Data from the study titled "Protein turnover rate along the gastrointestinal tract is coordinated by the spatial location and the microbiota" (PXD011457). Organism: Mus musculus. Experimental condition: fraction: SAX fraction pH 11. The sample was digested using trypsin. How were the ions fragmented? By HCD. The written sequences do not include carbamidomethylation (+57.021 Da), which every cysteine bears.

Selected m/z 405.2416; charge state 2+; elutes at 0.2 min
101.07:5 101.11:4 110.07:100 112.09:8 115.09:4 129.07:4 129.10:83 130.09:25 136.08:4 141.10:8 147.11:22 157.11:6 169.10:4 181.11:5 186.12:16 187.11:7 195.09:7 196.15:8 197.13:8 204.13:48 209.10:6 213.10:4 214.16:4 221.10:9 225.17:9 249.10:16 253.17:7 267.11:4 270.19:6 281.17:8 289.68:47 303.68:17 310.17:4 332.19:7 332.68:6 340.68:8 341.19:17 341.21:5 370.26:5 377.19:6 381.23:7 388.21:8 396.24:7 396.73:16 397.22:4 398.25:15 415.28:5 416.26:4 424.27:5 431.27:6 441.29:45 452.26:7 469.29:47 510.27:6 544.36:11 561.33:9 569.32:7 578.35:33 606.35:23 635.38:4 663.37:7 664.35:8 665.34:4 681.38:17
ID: RLQAHGK
Confidence: 0.99
PTMs: none
Formula: C34H60N14O9
Mass error: +2.3 ppm
Intensity explained: 69%
Bond coverage: 5 of 6
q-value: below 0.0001
Order not shown by the fragments: R1-L2
Assignments: {"immonium Q": 101.07, "immonium K": 101.11, "immonium H": 110.07, "immonium R-NH3": 112.09, "y_1-H2O": 129.10, "y_1-NH3": 130.09, "y_1": 147.11, "AH-CO internal": 181.11, "y_2-H2O": 186.12, "y_2-NH3": 187.11, "HG internal": 195.09, "y_2": 204.13, "AH internal": 209.10, "b_2-NH3": 253.17, "b_2": 270.19, "b_5^2": 303.68, "b_6^2": 332.19, "y_3": 341.19, "a_3": 370.26, "b_3-NH3": 381.23, "prec-H2O^2": 396.24, "prec-NH3^2": 396.73, "b_3": 398.25, "a_4": 441.29, "b_4-NH3": 452.26, "b_4": 469.29, "a_5": 578.35, "b_5": 606.35, "a_6": 635.38, "b_6": 663.37}